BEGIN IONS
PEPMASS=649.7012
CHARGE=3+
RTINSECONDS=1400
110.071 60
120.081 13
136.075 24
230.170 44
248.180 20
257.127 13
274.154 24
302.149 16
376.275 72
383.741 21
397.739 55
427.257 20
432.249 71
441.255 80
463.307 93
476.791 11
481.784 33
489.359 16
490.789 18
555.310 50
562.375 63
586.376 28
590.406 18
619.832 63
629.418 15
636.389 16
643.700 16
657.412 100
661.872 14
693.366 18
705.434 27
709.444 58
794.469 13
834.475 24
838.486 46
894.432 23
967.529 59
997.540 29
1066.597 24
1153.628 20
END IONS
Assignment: [TMT6plex]-SIVGAHSVEEFVSK[TMT6plex]
Confidence: 99%
Modifications: a TMT 6/10/11-plex tag on the N-terminus and a TMT 6/10/11-plex tag on K14 | Calculated monoisotopic mass: 1946.0879 Da | Mass error: -3.1 ppm | Matched intensity: 78% | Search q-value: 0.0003 | Protein match: 6-phosphogluconate dehydrogenase, decarboxylating (CTHT_0060270, G0SEZ8) | Species: Chaetomium thermophilum | Neutral mass: 1946.082 Da | Stretches of unproven order: S1-G4
Ion assignments: {"110.07": "immonium H", "120.08": "immonium F", "230.17": "tag ion", "376.28": "y1", "397.74": "b6 2+", "432.25": "b7-H2O 2+", "441.26": "b7 2+", "463.31": "y2", "481.78": "b8-H2O 2+", "490.79": "b8 2+", "555.31": "b9 2+", "562.38": "y3", "586.38": "b4", "619.83": "b10 2+", "629.42": "a5", "643.70": "precursor-H2O 3+", "657.41": "b5", "693.37": "b11 2+", "709.44": "y4", "794.47": "b6", "838.49": "y5", "967.53": "y6", "1066.60": "y7", "1153.63": "y8"}

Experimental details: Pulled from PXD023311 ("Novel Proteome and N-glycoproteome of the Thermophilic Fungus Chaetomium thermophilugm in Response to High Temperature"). Sampled organism(s): Thermochaetoides thermophila. Sample details: strain: CGMCC 3.17990; material: mycelium; medium: CCM medium; time: 3 days growth; temperature: 30, 50 and 55 °C mixed in one TMT set; fraction: 6. Enzyme used for proteolysis: trypsin. How were the spectra acquired? On Q Exactive Plus, using HCD.